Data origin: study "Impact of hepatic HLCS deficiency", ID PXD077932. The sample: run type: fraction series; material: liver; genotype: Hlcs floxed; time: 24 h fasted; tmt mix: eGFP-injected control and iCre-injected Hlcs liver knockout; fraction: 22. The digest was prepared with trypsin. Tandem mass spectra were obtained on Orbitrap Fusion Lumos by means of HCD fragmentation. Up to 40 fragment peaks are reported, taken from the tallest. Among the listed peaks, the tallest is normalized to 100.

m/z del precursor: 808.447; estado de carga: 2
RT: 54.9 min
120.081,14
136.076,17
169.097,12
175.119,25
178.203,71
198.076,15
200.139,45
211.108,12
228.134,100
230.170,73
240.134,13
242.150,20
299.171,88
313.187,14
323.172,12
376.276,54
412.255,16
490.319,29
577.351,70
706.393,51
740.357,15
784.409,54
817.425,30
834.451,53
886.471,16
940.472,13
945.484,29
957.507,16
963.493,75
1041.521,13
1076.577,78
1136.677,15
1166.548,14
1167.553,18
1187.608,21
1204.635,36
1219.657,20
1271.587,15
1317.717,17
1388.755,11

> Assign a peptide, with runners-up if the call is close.
NLALQLEQESNK(tmt)
ID confidence: 0.99

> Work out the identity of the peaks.
a2 = 200.139; b2-NH3 = 211.108; b2 = 228.134; whole tag = 230.170; int(LQ) = 242.150; b3 = 299.171; int(ALQ) = 313.187; y1 = 376.276; b4 = 412.255; y2 = 490.319; y3 = 577.351; y4 = 706.393; y5-NH3 = 817.425; y5 = 834.451; y6-H2O = 945.484; y6 = 963.493; y7 = 1076.577; y8-NH3 = 1187.608; y8 = 1204.635; y9 = 1317.717; y10 = 1388.755